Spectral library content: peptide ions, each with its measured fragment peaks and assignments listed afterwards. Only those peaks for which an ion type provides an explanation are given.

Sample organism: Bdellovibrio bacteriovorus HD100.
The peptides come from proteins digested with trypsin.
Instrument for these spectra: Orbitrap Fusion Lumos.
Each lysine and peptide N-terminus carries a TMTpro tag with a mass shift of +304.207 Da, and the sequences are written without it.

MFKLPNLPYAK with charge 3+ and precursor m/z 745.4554
305.213 18.0 (intact tag)
436.253 17.2 (b1+)
451.319 27.5 (y1+)
508.314 33.1 (b3++)
522.355 30.8 (y2+)
564.857 57.8 (b4++)
583.321 12.5 (b2+)
670.404 65.7 (b6++)
685.418 17.8 (y3+)
726.946 31.9 (b7++)
782.470 100.0 (y4+)
895.556 12.6 (y5+)
1015.622 12.1 (b3+)
1106.649 38.5 (y7+)
1128.707 13.1 (b4+)
Probability correct: 99%

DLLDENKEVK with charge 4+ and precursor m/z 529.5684
217.082 6.1 (int. DE-CO)
229.119 4.9 (int. LD)
245.077 10.9 (int. DE)
275.697 3.0 (y2++)
305.215 35.4 (intact tag)
359.121 3.2 (int. DEN)
420.242 45.2 (b1+)
451.321 84.3 (y1+)
505.331 7.9 (a2+)
533.326 100.0 (b2+)
547.353 11.4 (int. NK)
550.389 38.1 (y2+)
556.373 14.6 (y4++)
562.353 6.1 (int. KE)
613.392 9.0 (y5++)
618.417 4.5 (a3+)
646.410 36.8 (b3+)
661.419 7.7 (y3-H2O+)
676.396 5.4 (int. ENK)
679.433 18.3 (y3+)
718.913 11.1 (b7++)
735.429 5.0 (y7++)
761.437 45.8 (b4+)
783.439 8.6 (b8++)
791.423 3.1 (int. DENK)
890.481 18.5 (b5+)
Probability correct: 99%

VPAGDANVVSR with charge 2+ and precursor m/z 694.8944
245.124 2.4 (y2-NH3+)
305.214 17.4 (intact tag)
341.145 4.2 (int. PAGD)
376.288 30.2 (a1+)
404.283 62.2 (b1+)
526.225 4.3 (int. PAGDAN)
645.367 42.6 (y6+)
685.890 3.4 (precursor-H2O++)
744.420 8.5 (b5+)
815.460 3.1 (b6+)
817.410 4.3 (y8+)
888.451 3.7 (y9+)
929.500 6.9 (b7+)
967.492 4.1 (y10-H2O+)
968.481 5.8 (y10-NH3+)
985.505 100.0 (y10+)
1028.569 3.0 (b8+)
Probability correct: 99%